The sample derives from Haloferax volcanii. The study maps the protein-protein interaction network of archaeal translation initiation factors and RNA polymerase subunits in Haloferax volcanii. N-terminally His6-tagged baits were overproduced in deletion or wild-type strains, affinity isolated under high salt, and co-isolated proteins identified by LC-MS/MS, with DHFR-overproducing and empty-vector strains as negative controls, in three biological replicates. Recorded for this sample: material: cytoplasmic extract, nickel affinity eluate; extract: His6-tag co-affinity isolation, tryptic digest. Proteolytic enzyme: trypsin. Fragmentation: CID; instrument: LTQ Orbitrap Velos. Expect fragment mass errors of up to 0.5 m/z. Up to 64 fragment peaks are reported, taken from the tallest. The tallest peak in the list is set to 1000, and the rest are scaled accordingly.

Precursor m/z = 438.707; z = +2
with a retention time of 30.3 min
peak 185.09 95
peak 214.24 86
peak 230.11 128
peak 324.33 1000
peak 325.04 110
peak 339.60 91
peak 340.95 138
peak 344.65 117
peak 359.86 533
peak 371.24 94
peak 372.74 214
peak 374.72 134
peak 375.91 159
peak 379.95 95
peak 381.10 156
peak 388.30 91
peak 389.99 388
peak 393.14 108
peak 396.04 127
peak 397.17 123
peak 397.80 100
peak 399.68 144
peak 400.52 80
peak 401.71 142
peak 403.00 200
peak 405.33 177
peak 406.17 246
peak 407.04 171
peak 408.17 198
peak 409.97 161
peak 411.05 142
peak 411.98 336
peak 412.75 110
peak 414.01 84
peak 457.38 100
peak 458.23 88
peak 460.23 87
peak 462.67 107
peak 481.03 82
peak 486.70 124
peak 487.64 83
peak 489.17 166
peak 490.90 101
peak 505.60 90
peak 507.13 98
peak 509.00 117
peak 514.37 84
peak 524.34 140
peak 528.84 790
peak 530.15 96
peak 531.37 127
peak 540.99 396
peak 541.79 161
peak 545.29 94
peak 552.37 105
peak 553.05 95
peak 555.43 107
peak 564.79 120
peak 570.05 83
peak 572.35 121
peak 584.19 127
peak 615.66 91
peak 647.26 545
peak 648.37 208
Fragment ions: 230.11 (b_3), 324.33 (y_5++), 359.86 (y_6++), 647.26 (y_5), 648.37 (y_5 isotope)
Proposed peptides: {"TGAPM(ox)MPR": "55%", "TGAPMM(ox)PR": "35%"}
Localization is not certain.